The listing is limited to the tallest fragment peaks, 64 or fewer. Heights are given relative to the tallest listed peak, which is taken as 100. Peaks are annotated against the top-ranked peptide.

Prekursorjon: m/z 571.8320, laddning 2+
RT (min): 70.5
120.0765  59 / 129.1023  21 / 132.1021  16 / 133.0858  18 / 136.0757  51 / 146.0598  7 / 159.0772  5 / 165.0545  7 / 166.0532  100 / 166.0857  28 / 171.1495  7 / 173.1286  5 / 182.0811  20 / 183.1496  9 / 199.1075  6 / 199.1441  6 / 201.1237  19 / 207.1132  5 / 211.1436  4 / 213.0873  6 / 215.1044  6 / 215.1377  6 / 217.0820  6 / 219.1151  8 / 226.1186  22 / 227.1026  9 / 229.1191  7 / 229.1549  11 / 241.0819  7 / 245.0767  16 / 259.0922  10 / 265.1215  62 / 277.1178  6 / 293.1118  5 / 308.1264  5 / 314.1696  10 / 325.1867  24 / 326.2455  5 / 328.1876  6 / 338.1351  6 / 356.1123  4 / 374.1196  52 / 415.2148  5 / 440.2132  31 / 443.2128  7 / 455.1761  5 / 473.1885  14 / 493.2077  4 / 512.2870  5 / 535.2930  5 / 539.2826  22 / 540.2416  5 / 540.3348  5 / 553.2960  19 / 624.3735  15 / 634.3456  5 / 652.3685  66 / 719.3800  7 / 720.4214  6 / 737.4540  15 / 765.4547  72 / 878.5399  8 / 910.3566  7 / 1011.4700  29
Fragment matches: 166.0532 = y1+ +M(+15.99), 265.1215 = y2+ +V, 211.1436 = b2+ +LP, 553.2960 = b5+ +QVD, 652.3685 = b6+ +V, 765.4547 = b7+ +I, 878.5399 = b8+ +I, 201.1237 = y2-CH4SO+, 535.2930 = b5-H2O+, 634.3456 = b6-H2O+, 183.1496 = a2+, 624.3735 = a6+, 737.4540 = a7+, 314.1696 = internal VDV, 325.1867 = internal PQV, 326.2455 = internal VII, 328.1876 = internal DVI, 440.2132 = internal PQVD, 539.2826 = internal PQVDV
Shortlist:
- LPQVDVIIVM(+15.99) 0.99
Molecular formula: C52H91N11O15S; Precursor mass error: +6.8 ppm; Cleavages seen: 6 of 9; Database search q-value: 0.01; Protein's organism: Homo sapiens; Neutral mass: 1141.649 Da; Stretches of unproven order: L1-P2, Q3-D5

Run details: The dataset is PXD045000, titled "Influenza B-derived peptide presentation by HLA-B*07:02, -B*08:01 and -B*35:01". The sample was sourced from Homo sapiens. The study identifies influenza B virus peptides presented by HLA-B*07:02, -B*08:01 and -B*35:01, using C1R B-lymphoblastoid cells transfected with each allele, infected with influenza B or left uninfected, and profiling HLA class I immunopeptidomes. This deposit holds the uninfected C1R.B*07:02 and C1R.B*35:01 samples, each split into 9 peptide fraction pools. There was no protease digestion in this experiment. Instrument used: Q Exactive.